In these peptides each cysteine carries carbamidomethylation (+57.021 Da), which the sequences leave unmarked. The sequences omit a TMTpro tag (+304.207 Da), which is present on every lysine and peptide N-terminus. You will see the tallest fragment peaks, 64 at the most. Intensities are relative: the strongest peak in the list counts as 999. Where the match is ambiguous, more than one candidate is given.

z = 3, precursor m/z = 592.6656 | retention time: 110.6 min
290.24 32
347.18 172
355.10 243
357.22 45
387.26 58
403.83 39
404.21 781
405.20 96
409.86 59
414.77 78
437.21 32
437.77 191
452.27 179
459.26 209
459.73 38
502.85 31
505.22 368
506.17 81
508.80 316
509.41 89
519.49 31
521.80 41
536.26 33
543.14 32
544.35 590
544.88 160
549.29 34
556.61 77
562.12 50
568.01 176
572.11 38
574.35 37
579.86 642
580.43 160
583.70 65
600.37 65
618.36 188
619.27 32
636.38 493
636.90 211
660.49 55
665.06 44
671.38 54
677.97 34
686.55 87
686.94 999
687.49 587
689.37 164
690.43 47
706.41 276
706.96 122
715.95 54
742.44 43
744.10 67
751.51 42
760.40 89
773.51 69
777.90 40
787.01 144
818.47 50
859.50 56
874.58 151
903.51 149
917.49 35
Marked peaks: 290.24 is y2 +DR, 347.18 is y3 +G, 404.21 is y4 +G, 505.22 is y5 +T, 618.36 is y6 +L, 689.37 is y7 +A, 760.40 is y8 +A, 859.50 is y9 +V, 818.47 is b5, 917.49 is b6 +V, 459.26 is b6 2+, 508.80 is b7 2+ +V, 544.35 is b8 2+ +A, 579.86 is b9 2+ +A, 636.38 is b10 2+ +L, 686.94 is b11 2+ +T, 600.37 is y6-H2O, 671.38 is y7-H2O, 742.44 is y8-H2O, 706.41 is b12-H2O 2+, 405.20 is y4 isotope, 506.17 is y5 isotope, 619.27 is y6 isotope, 690.43 is y7 isotope
Candidates, best first: {"DIADVVVAALTGGDR": "99%"}
Modifications: only the fixed ones
Elemental formula: C70[13C]7H131N19[15N]2O26
Theoretical neutral mass: 1774.9750 Da
Error: +0.0 ppm
Bond coverage: 9 of 14
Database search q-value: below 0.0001
Protein: NAD(P)-binding domain-containing protein (KY5_6352c, A0A291QHT2)
Taxon: Streptomyces formicae
Neutral mass: 1774.975 Da
Residues whose order the peaks leave open: D1-V5, D14-R15

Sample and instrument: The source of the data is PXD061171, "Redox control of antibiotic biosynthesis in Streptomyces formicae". The sample derives from Streptomyces formicae. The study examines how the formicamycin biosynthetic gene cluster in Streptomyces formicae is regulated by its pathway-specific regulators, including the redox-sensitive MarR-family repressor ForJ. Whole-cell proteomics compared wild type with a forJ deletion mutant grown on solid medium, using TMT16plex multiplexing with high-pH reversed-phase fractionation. Conditions of this sample: material: whole-cell biomass; medium: SFM agar; time: 5 days growth. The sample was digested using trypsin. These are CID spectra acquired on Orbitrap Eclipse. Fragment m/z values are accurate only to about 0.5.